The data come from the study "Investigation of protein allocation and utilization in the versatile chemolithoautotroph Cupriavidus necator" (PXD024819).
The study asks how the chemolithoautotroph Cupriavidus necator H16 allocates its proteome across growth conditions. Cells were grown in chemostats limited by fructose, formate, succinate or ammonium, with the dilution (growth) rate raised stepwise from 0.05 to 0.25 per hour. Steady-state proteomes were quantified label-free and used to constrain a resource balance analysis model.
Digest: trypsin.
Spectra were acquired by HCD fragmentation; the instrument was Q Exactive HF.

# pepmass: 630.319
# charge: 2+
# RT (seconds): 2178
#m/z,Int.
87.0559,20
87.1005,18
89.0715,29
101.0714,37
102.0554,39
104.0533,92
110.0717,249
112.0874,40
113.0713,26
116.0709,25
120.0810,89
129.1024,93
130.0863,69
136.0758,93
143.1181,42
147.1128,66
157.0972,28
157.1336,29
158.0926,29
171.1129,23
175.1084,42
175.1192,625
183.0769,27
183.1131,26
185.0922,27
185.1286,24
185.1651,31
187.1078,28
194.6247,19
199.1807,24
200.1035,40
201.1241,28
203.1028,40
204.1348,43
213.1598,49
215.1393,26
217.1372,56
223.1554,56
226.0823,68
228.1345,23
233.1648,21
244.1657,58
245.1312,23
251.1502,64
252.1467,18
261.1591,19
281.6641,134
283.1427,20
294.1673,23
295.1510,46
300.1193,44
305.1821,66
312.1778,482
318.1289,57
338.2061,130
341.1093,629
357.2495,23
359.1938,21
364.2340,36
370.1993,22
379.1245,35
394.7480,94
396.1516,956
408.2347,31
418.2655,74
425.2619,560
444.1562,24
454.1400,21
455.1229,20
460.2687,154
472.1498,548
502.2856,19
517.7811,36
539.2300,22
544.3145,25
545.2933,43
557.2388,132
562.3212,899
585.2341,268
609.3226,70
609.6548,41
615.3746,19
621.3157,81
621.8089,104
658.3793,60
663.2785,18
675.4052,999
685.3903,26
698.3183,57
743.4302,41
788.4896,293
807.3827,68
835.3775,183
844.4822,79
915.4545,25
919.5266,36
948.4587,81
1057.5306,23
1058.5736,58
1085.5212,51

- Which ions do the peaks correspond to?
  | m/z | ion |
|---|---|
| 175.1192 | y1 +R |
| 312.1778 | y2 +H |
| 425.2619 | y3 +L |
| 562.3212 | y4 +H |
| 675.4052 | y5 +L |
| 338.2061 | y5^2+ |
| 788.4896 | y6 +I |
| 394.7480 | y6^2+ |
| 919.5266 | y7 +M |
| 460.2687 | y7^2+ |
| 517.7811 | y8^2+ +D |
| 226.0823 | b2 +[-17.0265]-QN |
| 341.1093 | b3 +D |
| 472.1498 | b4 +M |
| 585.2341 | b5 +I |
| 698.3183 | b6 +L |
| 835.3775 | b7 +H |
| 948.4587 | b8 +L |
| 1085.5212 | b9 +H |
| 158.0926 | y1-NH3 |
| 294.1673 | y2-H2O |
| 295.1510 | y2-NH3 |
| 408.2347 | y3-NH3 |
| 544.3145 | y4-H2O |
| 545.2933 | y4-NH3 |
| 658.3793 | y5-NH3 |
| 454.1400 | b4-H2O |
| 455.1229 | b4-NH3 |
| 444.1562 | a4 |
| 557.2388 | a5 |
| 807.3827 | a7 |
| 1057.5306 | a9 |
| 621.3157 | p-H2O^2+ |
| 621.8089 | p-NH3^2+ |
| 217.1372 | int MI-CO |
| 223.1554 | int LH-CO |
| 245.1312 | int MI |
| 251.1502 | int LH |
| 364.2340 | int ILH |
| 87.0559 | Imm-N |
| 101.0714 | Imm-Q |
| 104.0533 | Imm-M |
| 110.0717 | Imm-H |
| 112.0874 | Imm-R-NH3 |

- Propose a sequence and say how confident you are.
  [-17.0265]-QNDMILHLHR (99%)

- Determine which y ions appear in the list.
  y1, y2, y3, y4, y5, y6, y7 and y8.

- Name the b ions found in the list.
  b2, b3, b4, b5, b6, b7, b8 and b9.

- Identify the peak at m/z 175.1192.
  The signal at m/z 175.1192 is annotated y1: the last residue (R), charge 1+.

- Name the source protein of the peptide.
  Ribulose bisphosphate carboxylase large chain, chromosomal (cbbL1, Q0K1E0), residues 288 to 297; it is shared, with other genes numbering 1.